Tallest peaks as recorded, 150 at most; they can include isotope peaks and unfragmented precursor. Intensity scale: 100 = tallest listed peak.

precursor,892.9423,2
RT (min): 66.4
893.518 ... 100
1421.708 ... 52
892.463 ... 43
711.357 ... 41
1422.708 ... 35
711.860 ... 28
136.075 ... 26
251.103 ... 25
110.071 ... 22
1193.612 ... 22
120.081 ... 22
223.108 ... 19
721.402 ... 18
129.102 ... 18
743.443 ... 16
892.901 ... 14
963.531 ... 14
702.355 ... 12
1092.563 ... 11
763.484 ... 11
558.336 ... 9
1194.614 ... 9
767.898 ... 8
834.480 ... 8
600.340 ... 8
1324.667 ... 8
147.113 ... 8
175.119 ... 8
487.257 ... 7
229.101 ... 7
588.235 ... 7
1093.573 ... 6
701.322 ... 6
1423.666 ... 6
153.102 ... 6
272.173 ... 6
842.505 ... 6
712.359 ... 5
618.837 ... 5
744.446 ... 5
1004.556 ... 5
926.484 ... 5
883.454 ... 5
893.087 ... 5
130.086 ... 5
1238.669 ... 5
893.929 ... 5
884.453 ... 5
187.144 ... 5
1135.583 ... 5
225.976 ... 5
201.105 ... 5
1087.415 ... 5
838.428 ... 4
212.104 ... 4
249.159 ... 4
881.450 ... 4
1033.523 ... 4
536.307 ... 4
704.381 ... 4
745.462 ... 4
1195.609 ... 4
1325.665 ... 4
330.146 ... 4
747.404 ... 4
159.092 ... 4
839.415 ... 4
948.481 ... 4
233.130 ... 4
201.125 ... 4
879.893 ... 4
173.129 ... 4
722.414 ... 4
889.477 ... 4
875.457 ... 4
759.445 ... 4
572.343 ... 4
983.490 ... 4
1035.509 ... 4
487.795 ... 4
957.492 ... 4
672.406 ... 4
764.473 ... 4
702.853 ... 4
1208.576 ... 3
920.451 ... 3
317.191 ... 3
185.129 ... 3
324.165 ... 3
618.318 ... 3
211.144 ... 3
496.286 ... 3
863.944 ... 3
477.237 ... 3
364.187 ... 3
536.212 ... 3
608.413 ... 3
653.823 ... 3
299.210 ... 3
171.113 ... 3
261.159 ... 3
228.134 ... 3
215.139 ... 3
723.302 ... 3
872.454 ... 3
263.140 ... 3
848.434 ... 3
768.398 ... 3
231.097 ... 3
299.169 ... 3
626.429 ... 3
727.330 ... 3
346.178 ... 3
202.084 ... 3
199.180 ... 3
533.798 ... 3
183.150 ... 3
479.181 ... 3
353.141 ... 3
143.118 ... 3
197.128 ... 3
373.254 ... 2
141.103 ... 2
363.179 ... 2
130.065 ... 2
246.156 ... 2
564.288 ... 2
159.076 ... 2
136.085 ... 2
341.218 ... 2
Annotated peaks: [(175.119, "y1 +R"), (246.156, "y2 +A"), (317.191, "y3 +A"), (558.336, "y6 +GAI"), (721.402, "y7 +Y"), (834.480, "y8 +I"), (963.531, "y9 +E"), (1092.563, "y10 +E"), (1193.612, "y11 +T"), (1324.667, "y12 +M"), (1421.708, "y13 +P"), (711.357, "y13^2"), (767.898, "y14^2 +I"), (251.103, "b2 +SY"), (364.187, "b3 +I"), (704.381, "y7-NH3"), (653.823, "y12-H2O^2"), (702.355, "y13-H2O^2"), (346.178, "b3-H2O"), (223.108, "a2"), (183.150, "int(IP-CO)"), (185.129, "int(AI)"), (201.105, "int(PM-CO)"), (211.144, "int(IP)"), (229.101, "int(PM)"), (231.097, "int(TE)"), (330.146, "int(PMT)"), (588.235, "int(PMTEE)"), (701.322, "int(PMTEEI)"), (136.075, "imm. Y"), (702.853, "y13-H2O^2 iso1"), (711.860, "y13^2 iso1"), (712.359, "y13^2 iso2"), (768.398, "y14^2 iso1"), (1093.573, "y10 iso1"), (1194.614, "y11 iso1"), (1195.609, "y11 iso2"), (1325.665, "y12 iso1"), (1422.708, "y13 iso1")]
Candidate sequences:
1. SYIPMTEEIYGAIAAR 90%
Molecular formula: C80H125N19O25S; Precursor mass error: -6.4 ppm; Bonds covered: 12 of 15

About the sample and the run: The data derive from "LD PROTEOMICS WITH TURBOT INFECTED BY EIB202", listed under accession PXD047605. Derived from Scophthalmus maximus. Sample details: material: liver lipid droplets; time: 48 hours post-injection; treatment: PBS injection (control). Proteins were cut into peptides with trypsin. MS instrument: Q Exactive HF | fragmentation: HCD.